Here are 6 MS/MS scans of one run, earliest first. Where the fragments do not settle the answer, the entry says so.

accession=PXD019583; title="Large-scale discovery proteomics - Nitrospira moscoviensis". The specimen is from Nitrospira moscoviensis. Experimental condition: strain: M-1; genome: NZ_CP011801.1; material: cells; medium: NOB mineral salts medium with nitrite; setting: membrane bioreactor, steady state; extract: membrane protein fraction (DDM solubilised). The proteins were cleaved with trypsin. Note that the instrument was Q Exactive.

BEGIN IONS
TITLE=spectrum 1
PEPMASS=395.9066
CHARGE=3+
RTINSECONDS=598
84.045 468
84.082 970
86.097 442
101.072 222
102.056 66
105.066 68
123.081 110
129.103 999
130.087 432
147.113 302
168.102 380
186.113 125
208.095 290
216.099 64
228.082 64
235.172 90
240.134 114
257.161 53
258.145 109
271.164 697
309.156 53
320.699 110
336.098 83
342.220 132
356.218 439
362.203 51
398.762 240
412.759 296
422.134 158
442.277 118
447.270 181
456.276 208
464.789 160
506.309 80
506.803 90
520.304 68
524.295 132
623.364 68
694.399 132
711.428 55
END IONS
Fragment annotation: immonium Q-NH3 84.045, immonium K-NH3 84.082, immonium L/I 86.097, immonium Q 101.072, y1-H2O 129.103, y1-NH3 130.087, y1 147.113, internal SQ 216.099, y2-H2O 257.161, y2-NH3 258.145, b4 2+ 271.164, b5 2+ 320.699, b6 2+ 356.218, y3 362.203, b7 2+ 412.759, b8-H2O 2+ 447.270, b8 2+ 456.276, b9 2+ 520.304, b4-NH3 524.295, b5-NH3 623.364, b6-NH3 694.399, b6 711.428
First choice: RRLDVALSQK - very strong, 99%

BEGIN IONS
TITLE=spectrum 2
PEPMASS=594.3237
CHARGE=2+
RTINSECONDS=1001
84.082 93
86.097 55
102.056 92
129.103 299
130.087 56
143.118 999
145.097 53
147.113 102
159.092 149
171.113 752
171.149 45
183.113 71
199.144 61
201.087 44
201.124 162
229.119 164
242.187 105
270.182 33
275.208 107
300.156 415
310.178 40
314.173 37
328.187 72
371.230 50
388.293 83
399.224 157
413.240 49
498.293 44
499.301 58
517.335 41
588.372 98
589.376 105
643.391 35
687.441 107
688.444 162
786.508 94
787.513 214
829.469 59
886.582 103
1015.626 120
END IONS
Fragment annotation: immonium K-NH3 84.082, y1-H2O 129.103, y1-NH3 130.087, a2 145.097, y1 147.113, immonium W 159.092, y2-NH3 201.124, y6 643.391, y7 829.469
First choice: TAWWTRPAAK - strong, 90%
Likely also present: AVEVVVAELKK (2+), giving b2 171.113, y2 275.208, b3 300.156, y3 388.293, b4 399.224, b5 498.293, y4 517.335, y5 588.372, y6 687.441, y7 786.508

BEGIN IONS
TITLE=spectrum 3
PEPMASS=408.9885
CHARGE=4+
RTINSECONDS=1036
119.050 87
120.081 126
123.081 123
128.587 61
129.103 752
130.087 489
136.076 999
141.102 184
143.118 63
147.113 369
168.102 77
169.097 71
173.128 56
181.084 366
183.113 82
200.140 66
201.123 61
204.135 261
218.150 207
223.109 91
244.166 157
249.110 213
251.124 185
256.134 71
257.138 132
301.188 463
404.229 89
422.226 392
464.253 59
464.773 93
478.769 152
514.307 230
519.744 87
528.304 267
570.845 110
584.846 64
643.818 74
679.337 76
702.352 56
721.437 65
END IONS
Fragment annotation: immonium F 120.081, y1-H2O 129.103, y1-NH3 130.087, y1 147.113, y2-H2O 200.140, y2-NH3 201.123, y2 218.150, b4 404.229
First choice: KFGAPTITKDGVTVAK - weak, 60%; something unlisted - weak, 40%

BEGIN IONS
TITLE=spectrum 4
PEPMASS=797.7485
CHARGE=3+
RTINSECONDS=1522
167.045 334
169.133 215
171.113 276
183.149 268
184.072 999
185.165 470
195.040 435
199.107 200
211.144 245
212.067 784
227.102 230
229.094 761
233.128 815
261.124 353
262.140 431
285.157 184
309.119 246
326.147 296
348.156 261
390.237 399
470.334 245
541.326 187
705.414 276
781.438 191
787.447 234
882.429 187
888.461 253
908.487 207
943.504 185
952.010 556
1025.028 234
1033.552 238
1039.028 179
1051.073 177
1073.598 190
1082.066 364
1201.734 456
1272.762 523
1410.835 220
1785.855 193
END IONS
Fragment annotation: internal AV 171.113, b2-NH3 212.067, b2 229.094, internal PY-CO 233.128, internal PY 261.124, y2 262.140, b3-NH3 309.119, b3 326.147, internal PYS 348.156, y3 390.237, y13 2+ 705.414, y16 2+ 908.487, y17-NH3 2+ 943.504, y17 2+ 952.010, y18-NH3 2+ 1025.028, y18 2+ 1033.552, y19 2+ 1082.066, y11 1201.734, y12 1272.762
First choice: NNPYSGWYHAATTVRLAVKDK - strong, 90%

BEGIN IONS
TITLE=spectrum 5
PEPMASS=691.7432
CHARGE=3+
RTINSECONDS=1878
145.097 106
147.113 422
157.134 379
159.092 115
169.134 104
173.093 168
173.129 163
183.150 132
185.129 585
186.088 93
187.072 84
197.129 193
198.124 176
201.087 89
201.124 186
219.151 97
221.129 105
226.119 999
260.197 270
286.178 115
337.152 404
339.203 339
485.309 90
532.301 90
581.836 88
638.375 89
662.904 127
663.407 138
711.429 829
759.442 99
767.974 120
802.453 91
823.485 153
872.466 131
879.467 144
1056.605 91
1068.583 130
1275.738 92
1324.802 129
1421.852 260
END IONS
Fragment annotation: y1 147.113, a2 157.134, internal AE-CO 173.093, internal IS-CO 173.129, b2 185.129, internal QG 186.088, internal PQ-CO 198.124, internal AE 201.087, internal IS 201.124, internal PQ 226.119, y2 260.197, a3 286.178, internal PQL 339.203, y12 2+ 662.904, y12 2+ isotope 663.407, y13 2+ 711.429, y14 2+ 767.974, y15-NH3 2+ 823.485, y12 1324.802, y13 1421.852
First choice: LAEPQLPPEVVRQGISVLK - strong, 90%

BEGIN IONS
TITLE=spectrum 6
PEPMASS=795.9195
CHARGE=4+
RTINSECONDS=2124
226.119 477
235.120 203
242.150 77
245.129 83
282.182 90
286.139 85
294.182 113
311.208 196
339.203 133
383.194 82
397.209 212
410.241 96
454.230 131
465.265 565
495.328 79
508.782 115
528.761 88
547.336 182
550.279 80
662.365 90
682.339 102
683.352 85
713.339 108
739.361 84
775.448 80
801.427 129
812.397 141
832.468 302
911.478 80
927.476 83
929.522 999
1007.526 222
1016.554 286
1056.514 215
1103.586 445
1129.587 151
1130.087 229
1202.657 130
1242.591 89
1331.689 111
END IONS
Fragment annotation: internal GPA 226.119, internal PH 235.120, b3 242.150, internal PF 245.129, internal PAL 282.182, internal DVA 286.139, y2 294.182, a4 311.208, b4 339.203, internal VADP 383.194, internal PALD 397.209, b5 410.241, y8 2+ 465.265, y9 2+ 508.782, y4 547.336, internal PFPHA 550.279, y5 662.365, internal PHAYTL 683.352, internal PFPHAY 713.339, y6 775.448, y7 832.468, y8 929.522, y18 2+ 1007.526, y9 1016.554, y10 1103.586, y20 2+ 1129.587, y20 2+ isotope 1130.087, y11 1202.657, y12 1331.689
First choice: ALGPALDVADPFPHAYTLEVSSPGLDRPFK - very strong, 99%